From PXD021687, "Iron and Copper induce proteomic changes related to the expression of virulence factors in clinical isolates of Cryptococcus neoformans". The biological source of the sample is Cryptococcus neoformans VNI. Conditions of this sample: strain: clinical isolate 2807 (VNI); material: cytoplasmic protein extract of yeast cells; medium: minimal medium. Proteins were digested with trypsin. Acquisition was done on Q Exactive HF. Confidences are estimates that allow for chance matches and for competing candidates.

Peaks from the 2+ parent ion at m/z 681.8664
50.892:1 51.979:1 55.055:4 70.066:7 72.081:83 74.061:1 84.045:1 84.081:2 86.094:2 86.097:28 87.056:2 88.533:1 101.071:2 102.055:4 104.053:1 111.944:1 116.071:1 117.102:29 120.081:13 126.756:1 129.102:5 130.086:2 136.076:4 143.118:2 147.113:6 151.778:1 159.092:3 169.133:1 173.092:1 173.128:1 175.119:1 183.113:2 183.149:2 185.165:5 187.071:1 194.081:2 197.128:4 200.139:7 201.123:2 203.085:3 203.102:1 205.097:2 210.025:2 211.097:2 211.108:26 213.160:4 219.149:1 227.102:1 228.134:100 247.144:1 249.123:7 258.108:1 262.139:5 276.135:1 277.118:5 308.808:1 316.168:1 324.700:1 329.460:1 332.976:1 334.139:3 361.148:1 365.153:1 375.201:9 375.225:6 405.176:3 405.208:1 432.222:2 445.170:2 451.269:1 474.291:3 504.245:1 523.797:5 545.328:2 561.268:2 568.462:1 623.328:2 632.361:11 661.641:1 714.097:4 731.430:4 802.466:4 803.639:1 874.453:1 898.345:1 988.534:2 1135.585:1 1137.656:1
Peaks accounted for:
| m/z | ion |
|---|---|
| 147.113 | y1 +K |
| 262.139 | y2 +D |
| 375.225 | y3 +L |
| 474.291 | y4 +V |
| 545.328 | y5 +A |
| 632.361 | y6 +S |
| 731.430 | y7 +V |
| 802.466 | y8 +A |
| 988.534 | y10 +GE |
| 1135.585 | y11 +F |
| 228.134 | b2 +VQ |
| 375.201 | b3 +F |
| 432.222 | b4 +G |
| 561.268 | b5 +E |
| 129.102 | y1-H2O |
| 130.086 | y1-NH3 |
| 623.328 | y12-H2O^2 |
| 211.108 | b2-NH3 |
| 200.139 | a2 |
| 185.165 | internal VL-CO |
| 187.071 | internal GE |
| 205.097 | internal FG |
| 213.160 | internal VL |
| 258.108 | internal GEA |
| 276.135 | internal QF |
| 334.139 | internal FGE |
| 405.176 | internal FGEA |
| 72.081 | imm. V |
| 84.045 | imm. E-H2O |
| 84.081 | imm. K-NH3 |
| 86.097 | imm. L/I |
| 101.071 | imm. Q |
| 102.055 | imm. E |
| 120.081 | imm. F |
Candidate sequences:
1) VQFGEAVSAVLDK	99%
PTMs: none
Molecular formula: C61H99N15O20
Measured neutral mass: 1361.718 Da